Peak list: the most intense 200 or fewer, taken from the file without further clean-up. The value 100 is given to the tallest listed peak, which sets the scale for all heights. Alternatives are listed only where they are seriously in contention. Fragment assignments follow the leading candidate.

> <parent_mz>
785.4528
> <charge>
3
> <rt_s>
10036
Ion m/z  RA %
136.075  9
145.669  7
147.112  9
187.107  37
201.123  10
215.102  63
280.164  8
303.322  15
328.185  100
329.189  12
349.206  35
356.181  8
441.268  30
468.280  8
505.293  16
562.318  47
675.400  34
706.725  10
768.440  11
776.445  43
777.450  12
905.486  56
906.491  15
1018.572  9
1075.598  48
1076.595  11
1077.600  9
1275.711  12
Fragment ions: y1 +K at 147.112; y3 +TT at 349.206; y5 +GV at 505.293; y6 +G at 562.318; y7 +L at 675.400; y8 +T at 776.445; y9 +E at 905.486; y10 +I at 1018.572; y11 +G at 1075.598; y13 +SL at 1275.711; b2 +DV at 215.102; b3 +L at 328.185; b4 +L at 441.268; b7 +LDV at 768.440; a2 at 187.107; VT internal at 201.123; PLSLG internal at 468.280; b3 M+1 at 329.189; y8 M+1 at 777.450; y9 M+1 at 906.491; y11 M+1 at 1076.595; y11 M+2 at 1077.600
What it could be:
* DVLLLDVTPLSLGIETLGGVTTK, probability 99%
Cleavages seen: 14 of 22
Precursor neutral mass: 2353.337 Da

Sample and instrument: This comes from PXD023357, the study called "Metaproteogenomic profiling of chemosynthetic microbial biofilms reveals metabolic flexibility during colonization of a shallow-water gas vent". The sample: organism: microbial mat metagenome (Epsilon- and Gammaproteobacteria); material: filamentous microbial biofilm; setting: shallow-water marine gas vent, about 3 m depth; extract: total protein, Laemmli buffer and urea, in-gel trypsin digest; method: label-free nanoLC-MS/MS, C18, Q Exactive HF, data-dependent acquisition. Cleaved with trypsin.